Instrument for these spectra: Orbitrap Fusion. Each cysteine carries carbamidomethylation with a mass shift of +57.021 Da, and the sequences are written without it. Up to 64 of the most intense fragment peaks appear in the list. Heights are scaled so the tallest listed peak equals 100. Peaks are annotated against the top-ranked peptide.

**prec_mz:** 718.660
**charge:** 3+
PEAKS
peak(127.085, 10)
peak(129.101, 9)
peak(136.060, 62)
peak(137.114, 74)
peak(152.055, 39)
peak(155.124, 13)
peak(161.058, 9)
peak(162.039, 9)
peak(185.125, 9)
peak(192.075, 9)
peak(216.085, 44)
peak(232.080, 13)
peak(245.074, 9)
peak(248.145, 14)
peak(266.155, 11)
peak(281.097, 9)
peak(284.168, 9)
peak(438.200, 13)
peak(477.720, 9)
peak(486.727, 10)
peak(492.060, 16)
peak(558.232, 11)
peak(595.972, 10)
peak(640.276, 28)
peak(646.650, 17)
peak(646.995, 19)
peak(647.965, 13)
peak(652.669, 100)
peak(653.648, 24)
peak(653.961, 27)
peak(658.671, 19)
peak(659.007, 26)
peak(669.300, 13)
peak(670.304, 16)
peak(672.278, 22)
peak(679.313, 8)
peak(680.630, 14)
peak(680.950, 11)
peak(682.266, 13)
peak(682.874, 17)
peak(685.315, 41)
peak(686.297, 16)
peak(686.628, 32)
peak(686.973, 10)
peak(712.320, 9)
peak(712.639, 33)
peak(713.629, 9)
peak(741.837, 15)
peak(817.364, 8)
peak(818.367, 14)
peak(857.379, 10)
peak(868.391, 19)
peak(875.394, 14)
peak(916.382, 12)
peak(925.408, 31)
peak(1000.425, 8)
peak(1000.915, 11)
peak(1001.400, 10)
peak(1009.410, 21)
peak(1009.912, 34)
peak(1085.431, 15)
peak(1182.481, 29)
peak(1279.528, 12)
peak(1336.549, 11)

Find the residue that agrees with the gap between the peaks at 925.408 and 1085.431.
For a gap of 160.023, the match is cysteine (C) with carbamidomethylation, with residue mass 160.031.

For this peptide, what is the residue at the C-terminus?
Lysine, i.e. K.

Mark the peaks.
y1 155.124
y2 284.168
y4 558.232
y5 672.278
y7 868.391
y8 925.408
y9 1085.431
y10 1182.481
y11 1279.528
y11^2+ 640.276
y12 1336.549
y16^2+ 916.382
y18^2+ 1009.410
b4 438.200
b6 682.266
b7 818.367
b8 875.394
b9^2+ 486.727
b14^2+ 741.837
b18^2+ 1000.425
y1-H2O 137.114
y2-H2O 266.155
y18-NH3^2+ 1000.915
b8-H2O 857.379
b9-H2O^2+ 477.720
parent-H2O^3+ 712.639
y18-NH3^2+ isotope 1001.400
y18^2+ isotope 1009.912

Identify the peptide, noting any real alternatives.
K(+8)GEDEDK(+8)GPPCGPVNCNEK(+8)
How sure: 0.99

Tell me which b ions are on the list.
b4, b6, b7, b8, b9, b14 and b18.

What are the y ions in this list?
y1, y2, y4, y5, y7, y8, y9, y10, y11, y12, y16 and y18.

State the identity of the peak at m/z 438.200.
m/z 438.200: b4, the first 4 residues (KGED), charge 1+.